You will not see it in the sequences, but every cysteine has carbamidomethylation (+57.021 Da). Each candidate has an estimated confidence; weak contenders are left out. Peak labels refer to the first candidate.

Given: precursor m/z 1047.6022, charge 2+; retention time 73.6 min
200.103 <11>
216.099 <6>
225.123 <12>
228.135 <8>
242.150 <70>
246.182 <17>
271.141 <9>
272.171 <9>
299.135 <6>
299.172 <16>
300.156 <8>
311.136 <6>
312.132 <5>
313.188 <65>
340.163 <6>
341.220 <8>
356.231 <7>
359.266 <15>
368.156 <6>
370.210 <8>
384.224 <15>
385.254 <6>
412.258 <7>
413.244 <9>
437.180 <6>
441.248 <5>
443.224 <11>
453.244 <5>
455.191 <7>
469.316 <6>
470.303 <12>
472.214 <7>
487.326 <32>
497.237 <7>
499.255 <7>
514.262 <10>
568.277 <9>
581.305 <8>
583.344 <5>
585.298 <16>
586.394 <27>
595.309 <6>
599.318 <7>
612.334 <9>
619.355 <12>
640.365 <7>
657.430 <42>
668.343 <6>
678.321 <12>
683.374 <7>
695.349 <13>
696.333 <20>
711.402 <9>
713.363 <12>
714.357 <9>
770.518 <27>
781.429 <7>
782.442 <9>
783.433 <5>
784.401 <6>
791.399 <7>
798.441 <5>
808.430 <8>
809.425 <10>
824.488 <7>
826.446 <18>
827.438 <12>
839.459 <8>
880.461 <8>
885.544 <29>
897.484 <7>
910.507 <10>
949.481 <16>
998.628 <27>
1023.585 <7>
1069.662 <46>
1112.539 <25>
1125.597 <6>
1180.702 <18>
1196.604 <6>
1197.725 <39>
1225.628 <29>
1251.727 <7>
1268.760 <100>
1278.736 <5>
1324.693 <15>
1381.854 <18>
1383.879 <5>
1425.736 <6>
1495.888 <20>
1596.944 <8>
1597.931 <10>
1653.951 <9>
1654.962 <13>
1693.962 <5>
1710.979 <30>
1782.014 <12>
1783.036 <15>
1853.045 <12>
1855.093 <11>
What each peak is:
m/z 246.182: y2 +VK
m/z 359.266: y3 +I
m/z 487.326: y4 +Q
m/z 586.394: y5 +V
m/z 657.430: y6 +A
m/z 770.518: y7 +I
m/z 885.544: y8 +D
m/z 998.628: y9 +L
m/z 1069.662: y10 +A
m/z 1197.725: y11 +Q
m/z 1268.760: y12 +A
m/z 1381.854: y13 +I
m/z 1495.888: y14 +N
m/z 1596.944: y15 +T
m/z 1653.951: y16 +G
m/z 1710.979: y17 +G
m/z 1782.014: y18 +A
m/z 1853.045: y19 +A
m/z 242.150: b2 +LQ
m/z 313.188: b3 +A
m/z 384.224: b4 +A
m/z 441.248: b5 +G
m/z 599.318: b7 +GT
m/z 713.363: b8 +N
m/z 826.446: b9 +I
m/z 897.484: b10 +A
m/z 1324.693: b14
m/z 469.316: y4-18
m/z 470.303: y4-17
m/z 1180.702: y11-17
m/z 1251.727: y12-17
m/z 1693.962: y17-17
m/z 225.123: b2-17
m/z 581.305: b7-18
m/z 695.349: b8-18
m/z 696.333: b8-17
m/z 808.430: b9-18
m/z 809.425: b9-17
m/z 880.461: b10-17
m/z 356.231: a4
m/z 200.103: QA internal
m/z 216.099: TN internal
m/z 228.135: NI internal
m/z 271.141: QAA internal
m/z 299.172: NIA internal
m/z 300.156: ALD internal
m/z 341.220: VQI internal
m/z 412.258: IAVQ internal
m/z 1654.962: y16+i
Candidate: LQAAGGTNIAQALDIAVQIVK (99%)
Molecular formula: C92H160N26O29; Monoisotopic mass: 2093.1845 Da; Mass error: +2.6 ppm; Cleavages seen: 18 of 20; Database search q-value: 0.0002; Organism: Galleria mellonella

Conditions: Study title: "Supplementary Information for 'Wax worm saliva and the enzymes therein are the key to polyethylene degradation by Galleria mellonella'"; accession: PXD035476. The sample originates from Galleria mellonella. Sample conditions: material: saliva; time: larva; medium: beeswax. The proteins were cleaved with trypsin. The mass spectrometer used for acquisition was Q Exactive HF.